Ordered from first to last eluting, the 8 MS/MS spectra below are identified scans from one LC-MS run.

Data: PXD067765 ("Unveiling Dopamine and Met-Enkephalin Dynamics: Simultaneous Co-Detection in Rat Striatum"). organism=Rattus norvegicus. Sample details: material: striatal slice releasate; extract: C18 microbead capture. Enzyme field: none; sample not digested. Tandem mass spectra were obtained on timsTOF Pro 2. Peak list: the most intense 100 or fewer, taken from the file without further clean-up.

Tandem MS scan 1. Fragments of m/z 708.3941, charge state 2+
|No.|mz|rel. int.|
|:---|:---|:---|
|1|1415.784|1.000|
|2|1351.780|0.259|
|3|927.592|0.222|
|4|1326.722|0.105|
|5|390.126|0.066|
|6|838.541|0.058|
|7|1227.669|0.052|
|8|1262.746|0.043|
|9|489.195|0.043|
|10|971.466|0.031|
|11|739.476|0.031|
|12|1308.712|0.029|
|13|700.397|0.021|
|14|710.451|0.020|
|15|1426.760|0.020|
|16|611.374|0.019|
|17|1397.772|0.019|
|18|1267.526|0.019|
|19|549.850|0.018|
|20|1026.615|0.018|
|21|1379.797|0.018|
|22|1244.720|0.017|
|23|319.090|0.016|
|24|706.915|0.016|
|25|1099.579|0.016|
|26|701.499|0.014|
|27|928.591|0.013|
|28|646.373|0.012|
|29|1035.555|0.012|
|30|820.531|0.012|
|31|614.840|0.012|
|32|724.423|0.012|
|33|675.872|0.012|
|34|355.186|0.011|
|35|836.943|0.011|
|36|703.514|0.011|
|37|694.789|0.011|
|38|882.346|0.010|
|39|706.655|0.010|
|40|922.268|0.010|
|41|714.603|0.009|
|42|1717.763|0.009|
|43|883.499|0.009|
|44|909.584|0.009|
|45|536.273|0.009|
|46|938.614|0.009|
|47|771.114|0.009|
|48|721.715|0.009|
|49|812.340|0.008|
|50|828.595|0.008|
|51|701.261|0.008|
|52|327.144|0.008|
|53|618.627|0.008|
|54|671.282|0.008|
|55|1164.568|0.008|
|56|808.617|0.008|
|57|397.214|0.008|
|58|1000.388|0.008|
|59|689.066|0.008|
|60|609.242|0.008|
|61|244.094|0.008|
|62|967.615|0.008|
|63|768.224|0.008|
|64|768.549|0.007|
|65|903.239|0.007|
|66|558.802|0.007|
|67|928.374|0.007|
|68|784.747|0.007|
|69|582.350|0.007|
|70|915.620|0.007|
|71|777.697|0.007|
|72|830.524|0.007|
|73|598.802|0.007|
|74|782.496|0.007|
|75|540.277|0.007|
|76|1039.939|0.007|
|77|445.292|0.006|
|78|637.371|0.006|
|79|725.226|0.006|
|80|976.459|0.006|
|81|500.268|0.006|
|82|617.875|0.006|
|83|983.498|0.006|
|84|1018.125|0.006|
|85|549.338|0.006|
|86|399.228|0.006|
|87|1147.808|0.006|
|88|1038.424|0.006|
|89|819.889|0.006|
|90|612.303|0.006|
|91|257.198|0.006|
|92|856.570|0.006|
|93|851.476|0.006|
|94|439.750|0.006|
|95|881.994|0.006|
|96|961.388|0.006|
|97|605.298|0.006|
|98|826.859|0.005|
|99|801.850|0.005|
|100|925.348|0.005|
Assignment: (+42.01)-M(+15.99)EAVPEKKKKVA
P(correct): 0.99
Mods: acetylation on the N-terminus and oxidation on M1
Molecular formula: C62H110N16O19S
Bonds covered: 9 of 11
Assignments:
y4: 445.292
y6: 701.499
y7: 830.524
y8: 927.592
y10²⁺: 549.338
b2: 319.090
b3: 390.126
b4: 489.195
b8: 971.466
b9: 1099.579
b10: 1227.669
b11: 1326.722
y8-H2O: 909.584
b11-CH4SO: 1262.746
b11-H2O: 1308.712
precursor: 1415.784
internal PEKKK: 611.374
internal PEKKKK: 739.476
y8 M+1: 928.591

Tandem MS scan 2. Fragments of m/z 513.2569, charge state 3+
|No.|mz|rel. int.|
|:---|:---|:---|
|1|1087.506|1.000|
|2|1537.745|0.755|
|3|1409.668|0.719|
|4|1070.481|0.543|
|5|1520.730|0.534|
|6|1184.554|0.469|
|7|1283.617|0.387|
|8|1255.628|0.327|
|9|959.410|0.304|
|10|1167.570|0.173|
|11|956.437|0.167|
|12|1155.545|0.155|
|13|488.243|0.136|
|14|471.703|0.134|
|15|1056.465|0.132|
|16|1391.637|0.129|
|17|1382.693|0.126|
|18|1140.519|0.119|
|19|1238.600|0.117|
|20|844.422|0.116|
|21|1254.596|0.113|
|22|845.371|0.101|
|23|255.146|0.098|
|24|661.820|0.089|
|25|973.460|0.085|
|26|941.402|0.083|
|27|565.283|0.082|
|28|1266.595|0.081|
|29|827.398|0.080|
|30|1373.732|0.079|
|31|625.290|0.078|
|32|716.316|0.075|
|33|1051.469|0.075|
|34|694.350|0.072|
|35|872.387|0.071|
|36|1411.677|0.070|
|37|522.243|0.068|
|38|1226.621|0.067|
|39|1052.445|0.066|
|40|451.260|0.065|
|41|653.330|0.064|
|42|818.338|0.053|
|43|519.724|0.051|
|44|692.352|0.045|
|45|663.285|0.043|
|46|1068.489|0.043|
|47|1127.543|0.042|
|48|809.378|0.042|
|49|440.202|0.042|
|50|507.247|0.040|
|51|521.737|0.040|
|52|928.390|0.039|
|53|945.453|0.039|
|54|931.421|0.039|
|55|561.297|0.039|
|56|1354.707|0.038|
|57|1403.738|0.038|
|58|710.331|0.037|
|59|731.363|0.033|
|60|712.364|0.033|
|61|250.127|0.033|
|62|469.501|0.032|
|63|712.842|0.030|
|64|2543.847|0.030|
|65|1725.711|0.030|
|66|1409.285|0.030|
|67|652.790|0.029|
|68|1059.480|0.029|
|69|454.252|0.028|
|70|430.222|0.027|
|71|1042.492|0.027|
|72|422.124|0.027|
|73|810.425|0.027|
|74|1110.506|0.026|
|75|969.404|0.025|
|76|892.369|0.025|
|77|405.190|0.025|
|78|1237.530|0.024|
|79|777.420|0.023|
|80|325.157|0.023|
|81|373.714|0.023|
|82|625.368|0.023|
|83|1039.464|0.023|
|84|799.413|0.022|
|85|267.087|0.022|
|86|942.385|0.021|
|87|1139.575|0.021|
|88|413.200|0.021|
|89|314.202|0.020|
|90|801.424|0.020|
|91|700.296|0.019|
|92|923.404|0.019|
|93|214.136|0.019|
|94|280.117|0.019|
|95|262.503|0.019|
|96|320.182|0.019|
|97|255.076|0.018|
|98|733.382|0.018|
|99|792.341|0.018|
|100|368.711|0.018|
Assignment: KSQRTQDENPVVH
P(correct): 0.99
Mods: none
Molecular formula: C63H104N22O23
Bonds covered: 9 of 12
Assignments:
y2: 255.146
y4: 451.260
y6: 694.350
y7: 809.378
y7²⁺: 405.190
y11²⁺: 661.820
y12: 1409.668
b7: 844.422
b8: 973.460
b9: 1087.506
b10: 1184.554
b11: 1283.617
b12: 1382.693
y7-NH3: 792.341
y12-H2O: 1391.637
b6-NH3: 712.364
b7-NH3: 827.398
b8-NH3: 956.437
b9-NH3: 1070.481
b11-NH3: 1266.595
a11: 1255.628
a12: 1354.707
precursor-H2O³⁺: 507.247
precursor: 1537.745

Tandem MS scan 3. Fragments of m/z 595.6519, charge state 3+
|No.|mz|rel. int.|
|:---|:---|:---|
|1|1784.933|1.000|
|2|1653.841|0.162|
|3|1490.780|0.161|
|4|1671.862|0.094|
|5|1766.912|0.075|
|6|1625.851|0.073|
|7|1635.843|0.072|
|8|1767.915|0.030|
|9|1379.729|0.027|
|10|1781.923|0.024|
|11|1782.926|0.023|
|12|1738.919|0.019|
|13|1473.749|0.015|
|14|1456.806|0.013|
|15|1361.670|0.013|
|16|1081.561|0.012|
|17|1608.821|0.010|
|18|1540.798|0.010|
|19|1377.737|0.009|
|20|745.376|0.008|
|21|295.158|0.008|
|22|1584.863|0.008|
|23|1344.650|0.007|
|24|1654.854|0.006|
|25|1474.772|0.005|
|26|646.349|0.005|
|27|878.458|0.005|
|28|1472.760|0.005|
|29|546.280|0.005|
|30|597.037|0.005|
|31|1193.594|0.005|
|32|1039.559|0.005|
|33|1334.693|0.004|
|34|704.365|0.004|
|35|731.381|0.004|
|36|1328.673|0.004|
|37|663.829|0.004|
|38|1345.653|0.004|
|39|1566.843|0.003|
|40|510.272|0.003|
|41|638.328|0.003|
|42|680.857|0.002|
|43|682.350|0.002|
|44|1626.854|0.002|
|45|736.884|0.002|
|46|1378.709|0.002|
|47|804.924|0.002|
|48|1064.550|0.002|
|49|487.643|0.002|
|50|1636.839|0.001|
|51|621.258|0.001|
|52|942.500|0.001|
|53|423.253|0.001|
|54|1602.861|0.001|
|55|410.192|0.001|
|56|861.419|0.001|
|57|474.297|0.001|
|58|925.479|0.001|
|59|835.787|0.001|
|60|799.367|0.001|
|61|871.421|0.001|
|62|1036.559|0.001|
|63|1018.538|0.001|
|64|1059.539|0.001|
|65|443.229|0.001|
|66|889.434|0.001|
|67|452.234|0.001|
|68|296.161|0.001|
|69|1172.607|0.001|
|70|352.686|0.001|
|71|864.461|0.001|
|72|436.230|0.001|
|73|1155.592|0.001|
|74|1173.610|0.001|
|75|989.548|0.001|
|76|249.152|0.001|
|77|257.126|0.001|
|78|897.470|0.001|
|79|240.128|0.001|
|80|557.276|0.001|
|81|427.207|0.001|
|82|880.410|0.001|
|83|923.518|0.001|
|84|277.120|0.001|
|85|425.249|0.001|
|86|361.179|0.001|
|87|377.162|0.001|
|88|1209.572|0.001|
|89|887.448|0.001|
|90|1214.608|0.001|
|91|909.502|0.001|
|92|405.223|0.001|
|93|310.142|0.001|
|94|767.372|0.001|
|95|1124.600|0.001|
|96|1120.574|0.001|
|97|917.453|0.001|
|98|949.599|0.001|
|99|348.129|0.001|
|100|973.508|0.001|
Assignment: (+42.01)-ASQKRPSQRHGSKYL
P(correct): 0.90
Mods: acetylation on the N-terminus
Molecular formula: C76H125N27O23
Bonds covered: 11 of 14
Assignments:
y2: 295.158
y3: 423.253
y4: 510.272
y6: 704.365
y6²⁺: 352.686
y10: 1172.607
y11: 1328.673
y12: 1456.806
y13: 1584.863
y14: 1671.862
b8: 925.479
b9: 1081.561
b11²⁺: 638.328
b13: 1490.780
b14: 1653.841
y10-NH3: 1155.592
y13-H2O: 1566.843
b9-NH3: 1064.550
b12-H2O: 1344.650
b13-H2O: 1472.760
b13-NH3: 1473.749
b13-H2O²⁺: 736.884
b14-H2O: 1635.843
a8: 897.470
a14: 1625.851
precursor: 1784.933
y2 M+1: 296.161
y10 M+1: 1173.610
b12-H2O M+1: 1345.653
b13-NH3 M+1: 1474.772
a14 M+1: 1626.854
b14-H2O M+1: 1636.839
b14 M+1: 1654.854

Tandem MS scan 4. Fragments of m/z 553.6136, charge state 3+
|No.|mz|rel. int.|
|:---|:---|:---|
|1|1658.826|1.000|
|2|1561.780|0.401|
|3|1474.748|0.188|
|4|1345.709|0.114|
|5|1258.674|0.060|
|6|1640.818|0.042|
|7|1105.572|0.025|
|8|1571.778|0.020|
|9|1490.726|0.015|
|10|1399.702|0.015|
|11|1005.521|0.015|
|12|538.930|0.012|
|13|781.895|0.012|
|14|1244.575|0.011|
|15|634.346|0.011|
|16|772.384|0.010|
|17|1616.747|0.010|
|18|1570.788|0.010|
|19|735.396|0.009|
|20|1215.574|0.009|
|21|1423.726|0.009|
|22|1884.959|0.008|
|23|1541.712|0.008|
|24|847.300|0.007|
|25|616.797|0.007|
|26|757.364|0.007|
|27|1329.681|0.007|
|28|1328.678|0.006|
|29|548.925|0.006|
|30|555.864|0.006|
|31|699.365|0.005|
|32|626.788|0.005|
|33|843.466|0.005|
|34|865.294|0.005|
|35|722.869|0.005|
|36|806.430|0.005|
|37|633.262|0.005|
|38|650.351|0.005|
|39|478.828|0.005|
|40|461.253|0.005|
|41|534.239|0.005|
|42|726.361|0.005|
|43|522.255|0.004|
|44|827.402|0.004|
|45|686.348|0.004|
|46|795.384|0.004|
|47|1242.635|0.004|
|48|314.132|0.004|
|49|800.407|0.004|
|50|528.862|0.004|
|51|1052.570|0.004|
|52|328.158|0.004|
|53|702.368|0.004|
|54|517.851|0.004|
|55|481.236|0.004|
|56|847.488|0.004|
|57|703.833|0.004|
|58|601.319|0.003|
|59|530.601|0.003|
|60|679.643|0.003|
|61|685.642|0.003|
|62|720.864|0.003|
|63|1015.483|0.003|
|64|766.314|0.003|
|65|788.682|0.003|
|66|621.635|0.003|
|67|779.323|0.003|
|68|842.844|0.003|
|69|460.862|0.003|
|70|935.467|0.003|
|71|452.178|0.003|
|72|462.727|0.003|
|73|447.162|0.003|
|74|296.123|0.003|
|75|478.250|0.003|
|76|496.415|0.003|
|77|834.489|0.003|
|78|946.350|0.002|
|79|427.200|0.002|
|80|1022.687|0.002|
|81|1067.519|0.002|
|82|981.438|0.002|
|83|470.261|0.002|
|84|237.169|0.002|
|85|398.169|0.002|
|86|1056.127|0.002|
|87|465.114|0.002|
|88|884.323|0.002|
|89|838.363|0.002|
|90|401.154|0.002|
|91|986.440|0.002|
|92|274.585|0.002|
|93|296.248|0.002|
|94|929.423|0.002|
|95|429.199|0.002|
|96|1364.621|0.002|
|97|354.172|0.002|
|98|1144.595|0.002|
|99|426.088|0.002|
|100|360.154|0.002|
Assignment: PSESPRAQATSRLSTA
P(correct): 0.90
Mods: none
Molecular formula: C67H115N23O26
Bonds covered: 8 of 15
Assignments:
y6: 634.346
y7: 735.396
y8: 806.430
y10: 1005.521
y12: 1258.674
y13: 1345.709
y14: 1474.748
y15: 1561.780
b3: 314.132
b9²⁺: 462.727
y11-NH3: 1144.595
y13-NH3: 1328.678
y15-H2O²⁺: 772.384
b3-H2O: 296.123
b7-H2O²⁺: 354.172
b14-NH3²⁺: 726.361
precursor: 1658.826
y13-NH3 M+1: 1329.681

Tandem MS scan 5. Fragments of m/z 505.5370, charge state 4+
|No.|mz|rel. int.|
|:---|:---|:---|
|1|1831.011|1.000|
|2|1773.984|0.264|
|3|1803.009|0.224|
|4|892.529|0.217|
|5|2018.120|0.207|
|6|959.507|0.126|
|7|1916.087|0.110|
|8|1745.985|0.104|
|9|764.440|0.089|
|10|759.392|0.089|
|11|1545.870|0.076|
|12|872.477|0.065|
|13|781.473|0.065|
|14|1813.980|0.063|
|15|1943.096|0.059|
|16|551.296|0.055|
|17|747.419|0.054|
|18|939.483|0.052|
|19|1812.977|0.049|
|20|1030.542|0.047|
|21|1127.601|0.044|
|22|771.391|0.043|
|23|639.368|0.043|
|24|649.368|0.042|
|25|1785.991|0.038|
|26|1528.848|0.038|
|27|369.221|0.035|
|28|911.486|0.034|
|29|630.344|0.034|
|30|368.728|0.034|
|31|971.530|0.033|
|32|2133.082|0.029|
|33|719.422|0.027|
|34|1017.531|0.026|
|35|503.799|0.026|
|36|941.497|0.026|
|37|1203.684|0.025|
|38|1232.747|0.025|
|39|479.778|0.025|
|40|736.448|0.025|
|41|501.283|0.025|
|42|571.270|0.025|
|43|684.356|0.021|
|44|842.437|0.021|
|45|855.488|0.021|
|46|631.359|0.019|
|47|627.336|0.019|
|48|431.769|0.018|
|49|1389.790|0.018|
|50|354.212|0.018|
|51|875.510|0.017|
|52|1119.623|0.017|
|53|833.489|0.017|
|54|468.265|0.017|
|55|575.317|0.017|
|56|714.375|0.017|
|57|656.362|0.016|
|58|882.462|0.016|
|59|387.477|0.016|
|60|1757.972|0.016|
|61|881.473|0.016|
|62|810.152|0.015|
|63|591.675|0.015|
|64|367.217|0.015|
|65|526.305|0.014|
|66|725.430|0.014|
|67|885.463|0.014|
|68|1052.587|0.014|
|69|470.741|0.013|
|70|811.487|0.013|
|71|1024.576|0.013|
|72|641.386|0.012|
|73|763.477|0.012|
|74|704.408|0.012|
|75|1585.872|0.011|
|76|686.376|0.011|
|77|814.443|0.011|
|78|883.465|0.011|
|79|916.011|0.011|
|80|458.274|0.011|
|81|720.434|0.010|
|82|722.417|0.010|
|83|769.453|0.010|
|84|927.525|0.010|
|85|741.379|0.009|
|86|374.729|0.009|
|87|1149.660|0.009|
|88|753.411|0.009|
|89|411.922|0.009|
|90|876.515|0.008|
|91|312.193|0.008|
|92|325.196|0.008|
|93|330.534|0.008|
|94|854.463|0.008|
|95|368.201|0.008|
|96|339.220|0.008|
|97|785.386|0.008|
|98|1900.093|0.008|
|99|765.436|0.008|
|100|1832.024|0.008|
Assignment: RRAPSPVKPASLERVEGLG
P(correct): 0.99
Mods: none
Molecular formula: C87H151N29O26
Bonds covered: 10 of 18
Assignments:
y6: 630.344
y7: 759.392
y8: 872.477
y9: 959.507
y10: 1030.542
y11: 1127.601
b7: 764.440
b8: 892.529
b9³⁺: 330.534
b10³⁺: 354.212
b13: 1389.790
b14: 1545.870
b16: 1773.984
b17: 1831.011
b17²⁺: 916.011
y7-H2O: 741.379
y8-H2O: 854.463
y9-H2O: 941.497
b3-NH3: 367.217
b5-NH3: 551.296
b7-NH3: 747.419
b8-NH3: 875.510
b13-H2O²⁺: 686.376
b14-NH3: 1528.848
b17-H2O: 1812.977
b17-NH3: 1813.980
a7: 736.448
a16: 1745.985
a17: 1803.009
precursor-NH3⁴⁺: 501.283
internal RAP: 325.196
b7 M+1: 765.436
b8-NH3 M+1: 876.515
b17 M+1: 1832.024

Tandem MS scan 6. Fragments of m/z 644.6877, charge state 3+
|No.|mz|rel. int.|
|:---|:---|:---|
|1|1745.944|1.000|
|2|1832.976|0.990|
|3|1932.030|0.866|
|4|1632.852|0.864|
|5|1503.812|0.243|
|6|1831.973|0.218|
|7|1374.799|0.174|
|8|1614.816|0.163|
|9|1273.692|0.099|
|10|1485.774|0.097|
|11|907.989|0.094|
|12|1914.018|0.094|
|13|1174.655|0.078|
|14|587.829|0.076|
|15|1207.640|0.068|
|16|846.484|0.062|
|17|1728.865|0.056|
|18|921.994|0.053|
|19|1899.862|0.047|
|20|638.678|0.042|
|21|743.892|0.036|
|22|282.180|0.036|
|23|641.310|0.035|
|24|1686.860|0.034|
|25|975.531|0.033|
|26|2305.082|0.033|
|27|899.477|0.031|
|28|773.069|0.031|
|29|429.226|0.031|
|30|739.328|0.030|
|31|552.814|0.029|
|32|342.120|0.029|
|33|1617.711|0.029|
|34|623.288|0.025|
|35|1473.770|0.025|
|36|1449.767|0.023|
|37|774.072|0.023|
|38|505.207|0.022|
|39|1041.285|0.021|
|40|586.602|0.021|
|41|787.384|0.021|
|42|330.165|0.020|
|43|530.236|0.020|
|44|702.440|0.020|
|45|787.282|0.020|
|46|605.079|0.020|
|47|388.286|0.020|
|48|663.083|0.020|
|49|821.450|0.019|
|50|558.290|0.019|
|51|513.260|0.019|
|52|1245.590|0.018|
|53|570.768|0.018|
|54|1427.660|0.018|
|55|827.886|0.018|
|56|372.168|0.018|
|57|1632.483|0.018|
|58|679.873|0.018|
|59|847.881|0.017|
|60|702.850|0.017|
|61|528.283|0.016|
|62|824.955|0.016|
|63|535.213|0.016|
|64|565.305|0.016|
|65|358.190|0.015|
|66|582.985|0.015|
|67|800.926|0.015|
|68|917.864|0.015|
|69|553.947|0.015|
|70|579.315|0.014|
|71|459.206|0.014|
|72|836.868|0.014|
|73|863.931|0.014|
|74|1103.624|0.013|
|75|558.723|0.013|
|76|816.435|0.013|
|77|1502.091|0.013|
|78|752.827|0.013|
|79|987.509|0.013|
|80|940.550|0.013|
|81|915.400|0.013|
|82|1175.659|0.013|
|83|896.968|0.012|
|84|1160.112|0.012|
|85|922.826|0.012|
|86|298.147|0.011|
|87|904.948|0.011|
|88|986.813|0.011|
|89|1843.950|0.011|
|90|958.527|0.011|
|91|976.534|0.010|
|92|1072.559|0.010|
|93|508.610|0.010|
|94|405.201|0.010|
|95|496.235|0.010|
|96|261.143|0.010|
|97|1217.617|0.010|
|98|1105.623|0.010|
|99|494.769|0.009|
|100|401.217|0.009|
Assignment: VSIEETVAKEEESLKLK
P(correct): 0.99
Mods: none
Molecular formula: C84H146N20O31
Bonds covered: 11 of 16
Assignments:
y3: 388.286
y7: 846.484
y8: 975.531
y9: 1103.624
y10: 1174.655
y10²⁺: 587.829
y11: 1273.692
y12: 1374.799
y13: 1503.812
y14: 1632.852
y15: 1745.944
y16: 1832.976
b4: 429.226
y8-NH3: 958.527
y10-NH3²⁺: 579.315
y13-H2O: 1485.774
y13-NH3²⁺: 743.892
y14-H2O: 1614.816
y15-NH3: 1728.865
y16-H2O²⁺: 907.989
b3-H2O: 282.180
b6-H2O: 641.310
precursor-H2O³⁺: 638.678
precursor: 1932.030
internal SIE: 330.165
internal IEE: 372.168
internal SIEE: 459.206
y8 M+1: 976.534
y10 M+1: 1175.659

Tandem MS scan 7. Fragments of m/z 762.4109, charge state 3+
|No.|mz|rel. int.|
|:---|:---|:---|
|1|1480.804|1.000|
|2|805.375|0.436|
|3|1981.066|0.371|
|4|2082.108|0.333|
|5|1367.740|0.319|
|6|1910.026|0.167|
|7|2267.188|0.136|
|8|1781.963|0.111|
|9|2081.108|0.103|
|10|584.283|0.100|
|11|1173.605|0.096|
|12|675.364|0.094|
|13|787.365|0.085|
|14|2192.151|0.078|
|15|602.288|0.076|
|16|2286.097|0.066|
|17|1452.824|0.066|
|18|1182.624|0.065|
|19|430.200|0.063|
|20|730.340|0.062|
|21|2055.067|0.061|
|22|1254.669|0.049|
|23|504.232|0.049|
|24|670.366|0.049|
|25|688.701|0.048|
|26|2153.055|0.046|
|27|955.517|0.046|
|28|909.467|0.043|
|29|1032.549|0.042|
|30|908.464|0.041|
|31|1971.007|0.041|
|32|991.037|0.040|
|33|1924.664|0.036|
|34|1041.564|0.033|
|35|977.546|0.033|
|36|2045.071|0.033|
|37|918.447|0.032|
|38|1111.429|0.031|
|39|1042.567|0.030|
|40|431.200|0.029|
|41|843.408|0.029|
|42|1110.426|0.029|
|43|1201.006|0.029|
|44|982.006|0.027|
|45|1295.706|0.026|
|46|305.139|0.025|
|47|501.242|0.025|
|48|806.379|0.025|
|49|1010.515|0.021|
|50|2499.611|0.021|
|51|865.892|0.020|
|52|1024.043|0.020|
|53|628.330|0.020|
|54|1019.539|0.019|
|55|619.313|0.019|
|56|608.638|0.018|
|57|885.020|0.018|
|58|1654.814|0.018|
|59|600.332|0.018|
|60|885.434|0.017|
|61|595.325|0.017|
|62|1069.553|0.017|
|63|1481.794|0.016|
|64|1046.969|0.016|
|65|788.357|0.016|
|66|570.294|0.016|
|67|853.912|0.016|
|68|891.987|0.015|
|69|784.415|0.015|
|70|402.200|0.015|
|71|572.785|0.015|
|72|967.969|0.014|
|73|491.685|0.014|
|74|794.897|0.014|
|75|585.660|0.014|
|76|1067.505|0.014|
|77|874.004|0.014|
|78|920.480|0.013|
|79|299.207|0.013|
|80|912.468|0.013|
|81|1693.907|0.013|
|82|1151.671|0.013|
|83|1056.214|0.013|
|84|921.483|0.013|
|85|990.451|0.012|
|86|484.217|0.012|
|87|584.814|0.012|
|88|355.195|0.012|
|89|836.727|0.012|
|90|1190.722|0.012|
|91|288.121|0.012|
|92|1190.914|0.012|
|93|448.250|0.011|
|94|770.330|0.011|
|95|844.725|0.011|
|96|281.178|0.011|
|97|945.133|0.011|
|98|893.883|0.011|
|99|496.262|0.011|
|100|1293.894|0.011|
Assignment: GKLPEKLGGSAESLIPGFQATQG
P(correct): 0.90
Mods: none
Molecular formula: C101H165N27O33
Bonds covered: 8 of 22
Assignments:
y3: 305.139
y5: 504.232
y8: 805.375
y9: 918.447
b3: 299.207
b13: 1254.669
b14: 1367.740
b15: 1480.804
b18: 1781.963
b19: 1910.026
b19²⁺: 955.517
b20: 1981.066
b20²⁺: 991.037
b21: 2082.108
b21²⁺: 1041.564
y3-NH3: 288.121
y8-H2O: 787.365
y8-NH3: 788.357
b13-NH3²⁺: 619.313
b14-H2O²⁺: 675.364
b20-H2O²⁺: 982.006
b21-H2O²⁺: 1032.549
b22-H2O: 2192.151
a15: 1452.824
internal PEK: 355.195
internal PGFQ: 430.200
internal PGFQA: 501.242
internal PGFQAT: 602.288
internal PGFQ M+1: 431.200
y8 M+1: 806.379
b15 M+1: 1481.794

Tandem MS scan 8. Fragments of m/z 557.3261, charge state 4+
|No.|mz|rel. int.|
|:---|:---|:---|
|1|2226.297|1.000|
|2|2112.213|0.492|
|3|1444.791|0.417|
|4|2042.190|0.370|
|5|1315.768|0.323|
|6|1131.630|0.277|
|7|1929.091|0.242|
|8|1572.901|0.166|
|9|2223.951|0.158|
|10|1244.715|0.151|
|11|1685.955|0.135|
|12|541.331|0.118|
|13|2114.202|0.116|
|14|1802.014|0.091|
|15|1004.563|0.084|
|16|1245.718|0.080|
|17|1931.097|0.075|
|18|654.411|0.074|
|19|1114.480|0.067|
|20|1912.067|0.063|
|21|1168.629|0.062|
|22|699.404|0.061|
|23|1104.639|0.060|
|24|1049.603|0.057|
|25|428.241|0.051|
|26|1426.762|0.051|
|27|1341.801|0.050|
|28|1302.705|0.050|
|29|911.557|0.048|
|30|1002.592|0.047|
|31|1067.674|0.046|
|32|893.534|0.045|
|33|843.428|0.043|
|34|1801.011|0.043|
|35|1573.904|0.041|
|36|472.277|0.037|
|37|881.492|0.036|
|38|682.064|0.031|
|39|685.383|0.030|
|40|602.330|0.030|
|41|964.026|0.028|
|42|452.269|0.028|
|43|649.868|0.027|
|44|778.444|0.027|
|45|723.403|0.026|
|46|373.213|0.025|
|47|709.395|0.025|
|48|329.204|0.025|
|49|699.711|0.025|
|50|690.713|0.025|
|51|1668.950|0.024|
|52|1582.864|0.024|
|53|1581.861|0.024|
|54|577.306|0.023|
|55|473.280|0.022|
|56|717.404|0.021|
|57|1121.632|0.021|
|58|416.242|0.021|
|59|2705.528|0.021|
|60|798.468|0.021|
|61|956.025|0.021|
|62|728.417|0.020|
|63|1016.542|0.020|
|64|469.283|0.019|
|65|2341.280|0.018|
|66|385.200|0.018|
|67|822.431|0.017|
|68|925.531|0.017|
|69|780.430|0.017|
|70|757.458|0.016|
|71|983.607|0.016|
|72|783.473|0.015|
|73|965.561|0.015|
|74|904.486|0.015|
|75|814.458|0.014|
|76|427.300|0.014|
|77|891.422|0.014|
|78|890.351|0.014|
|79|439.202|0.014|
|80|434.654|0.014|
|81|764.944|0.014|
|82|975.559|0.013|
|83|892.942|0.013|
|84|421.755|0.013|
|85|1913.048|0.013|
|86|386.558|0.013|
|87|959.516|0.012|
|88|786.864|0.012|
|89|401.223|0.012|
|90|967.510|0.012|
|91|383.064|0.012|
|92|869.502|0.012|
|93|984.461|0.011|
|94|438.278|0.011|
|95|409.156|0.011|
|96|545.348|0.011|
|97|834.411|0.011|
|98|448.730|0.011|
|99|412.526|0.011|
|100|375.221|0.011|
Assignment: LAIKDIKEAIEEVKTRTIR
P(correct): 0.99
Mods: none
Molecular formula: C98H176N28O30
Bonds covered: 11 of 18
Assignments:
y4: 545.348
y8: 1002.592
y9: 1131.630
y10: 1244.715
y11: 1315.768
y12: 1444.791
y13: 1572.901
y14: 1685.955
y15: 1801.011
y16: 1929.091
y17: 2042.190
b5: 541.331
b6: 654.411
b8: 911.557
y6-NH3: 757.458
y11-NH3²⁺: 649.868
y12-H2O: 1426.762
y13-NH3²⁺: 778.444
y14-NH3: 1668.950
y16-NH3: 1912.067
y16-H2O²⁺: 956.025
b8-H2O: 893.534
b9-NH3: 965.561
precursor: 2226.297
internal AIKD: 428.241
internal TRTI: 472.277
internal TRTI M+1: 473.280
y10 M+1: 1245.718
y13 M+1: 1573.904
y15 M+1: 1802.014
y16-NH3 M+1: 1913.048